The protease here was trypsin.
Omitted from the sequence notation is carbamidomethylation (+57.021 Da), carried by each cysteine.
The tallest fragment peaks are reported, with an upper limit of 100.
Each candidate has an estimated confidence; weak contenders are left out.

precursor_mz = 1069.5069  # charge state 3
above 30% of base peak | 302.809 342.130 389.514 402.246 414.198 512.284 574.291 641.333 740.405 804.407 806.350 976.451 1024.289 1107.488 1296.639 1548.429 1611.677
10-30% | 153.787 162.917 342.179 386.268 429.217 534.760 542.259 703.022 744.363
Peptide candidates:
1. GGGELLEPIMAVEVVTPEDYMGDVMGDLNR: 90%
Modified residues: none
Elemental formula: C137H220N34O48S3
Share of listed intensity explained: 57%
Observed mass: 3205.499 Da
Identified fragments: y(3) at 402.246; y(5) at 574.291; y(7) at 804.407; y(9) at 976.451; y(10) at 1107.488; y(14) at 1611.677; y(14)^2 at 806.350; b(5) at 414.198; b(13) at 1296.639; internal PED at 342.130; internal PIMAVE at 641.333